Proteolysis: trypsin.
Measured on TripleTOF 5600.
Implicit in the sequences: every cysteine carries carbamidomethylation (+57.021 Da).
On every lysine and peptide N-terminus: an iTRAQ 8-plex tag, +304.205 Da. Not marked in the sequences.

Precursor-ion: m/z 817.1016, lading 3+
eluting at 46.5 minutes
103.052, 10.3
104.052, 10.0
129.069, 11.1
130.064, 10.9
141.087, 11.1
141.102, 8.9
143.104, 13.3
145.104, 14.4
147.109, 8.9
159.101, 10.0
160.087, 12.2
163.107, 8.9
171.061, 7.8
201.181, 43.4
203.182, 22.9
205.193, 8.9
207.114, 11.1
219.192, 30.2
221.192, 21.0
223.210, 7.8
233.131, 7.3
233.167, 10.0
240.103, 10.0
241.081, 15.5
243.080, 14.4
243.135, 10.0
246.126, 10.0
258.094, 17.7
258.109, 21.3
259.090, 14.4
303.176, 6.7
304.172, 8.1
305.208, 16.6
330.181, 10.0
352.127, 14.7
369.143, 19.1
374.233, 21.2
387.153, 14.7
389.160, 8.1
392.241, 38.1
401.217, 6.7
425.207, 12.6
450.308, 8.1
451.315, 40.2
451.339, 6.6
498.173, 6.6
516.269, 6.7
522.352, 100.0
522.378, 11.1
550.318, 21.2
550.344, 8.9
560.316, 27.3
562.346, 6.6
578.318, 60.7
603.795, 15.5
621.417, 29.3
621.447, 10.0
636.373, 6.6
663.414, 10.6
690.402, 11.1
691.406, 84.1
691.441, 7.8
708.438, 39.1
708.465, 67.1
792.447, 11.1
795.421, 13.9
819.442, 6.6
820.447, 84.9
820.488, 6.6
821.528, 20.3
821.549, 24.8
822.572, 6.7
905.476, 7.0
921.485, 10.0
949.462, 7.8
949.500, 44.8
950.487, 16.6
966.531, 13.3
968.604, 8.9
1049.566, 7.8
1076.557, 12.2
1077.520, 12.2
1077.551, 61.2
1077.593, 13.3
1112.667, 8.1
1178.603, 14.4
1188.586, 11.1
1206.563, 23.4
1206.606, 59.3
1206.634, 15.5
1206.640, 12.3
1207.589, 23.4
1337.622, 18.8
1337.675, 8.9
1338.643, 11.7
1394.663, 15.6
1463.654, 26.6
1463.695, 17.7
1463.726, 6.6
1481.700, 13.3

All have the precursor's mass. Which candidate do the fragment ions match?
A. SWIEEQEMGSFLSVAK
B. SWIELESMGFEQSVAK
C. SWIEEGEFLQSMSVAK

A, which is SWIEEQEMGSFLSVAK.

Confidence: high, 99%
Marked peaks:
104.052: immonium M
241.081: internal-EE-H2O
243.135: internal-IE
258.109: internal-EQ
259.090: internal-EE
387.153: internal-EEQ
392.241: b1
451.315: y1
522.352: y2
560.316: b2-H2O
578.318: b2
621.417: y3
663.414: a3
691.406: b3
691.441: y4-NH3
708.465: y4
820.447: b4
821.549: y5
949.500: b5
968.604: y6
1077.551: b6
1112.667: y8
1178.603: a7
1188.586: b7-H2O
1206.606: b7
1337.622: b8
1394.663: b9
1463.695: b10-H2O
1481.700: b10